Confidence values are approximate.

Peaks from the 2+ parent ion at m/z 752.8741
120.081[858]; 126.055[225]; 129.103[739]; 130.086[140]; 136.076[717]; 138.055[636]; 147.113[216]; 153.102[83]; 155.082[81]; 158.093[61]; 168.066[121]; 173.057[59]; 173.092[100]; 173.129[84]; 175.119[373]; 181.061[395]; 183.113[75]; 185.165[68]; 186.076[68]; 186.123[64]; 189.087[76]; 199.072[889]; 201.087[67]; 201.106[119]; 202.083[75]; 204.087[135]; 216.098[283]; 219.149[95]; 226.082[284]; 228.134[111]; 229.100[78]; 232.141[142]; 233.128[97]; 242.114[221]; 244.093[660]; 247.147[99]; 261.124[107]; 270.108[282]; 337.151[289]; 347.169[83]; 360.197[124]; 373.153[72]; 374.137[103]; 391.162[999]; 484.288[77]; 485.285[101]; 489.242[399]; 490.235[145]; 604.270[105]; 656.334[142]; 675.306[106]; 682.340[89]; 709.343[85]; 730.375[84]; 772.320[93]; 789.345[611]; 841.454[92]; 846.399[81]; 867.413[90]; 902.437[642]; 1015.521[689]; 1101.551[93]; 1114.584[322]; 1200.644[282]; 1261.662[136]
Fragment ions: 120.081 [Imm-F]; 158.093 [y1-17]; 175.119 [y1]; 216.098 [a2]; 219.149 [int FV-28]; 226.082 [b2-18]; 228.134 [int IN]; 244.093 [b2]; 247.147 [int FV]; 360.197 [y3]; 373.153 [b3-18]; 374.137 [b3-17]; 391.162 [b3]; 489.242 [y4]; 490.235 [b4]; 604.270 [y5]; 675.306 [y6]; 772.320 [y7-17]; 789.345 [y7]; 902.437 [y8]; 1015.521 [y9]; 1114.584 [y10]; 1261.662 [y11]
Sequence: NEFVLINADENAR, secure, 99%
PTMs: none
Elemental formula: C64H101N19O23
Monoisotopic mass: 1503.7318 Da
Error: +1.2 ppm
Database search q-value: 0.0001
Precursor neutral mass: 1503.734 Da

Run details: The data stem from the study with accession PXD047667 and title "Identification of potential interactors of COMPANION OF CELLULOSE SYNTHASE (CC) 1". The sample was sourced from Arabidopsis thaliana. Sample details: material: seedlings; time: 10 days growth; medium: liquid half-strength Murashige and Skoog with 1% sucrose; extract: microsomal fraction, anti-GFP immunoprecipitation. Enzyme used for proteolysis: trypsin. Instrument used: Q Exactive HF. Fragmentation used: HCD.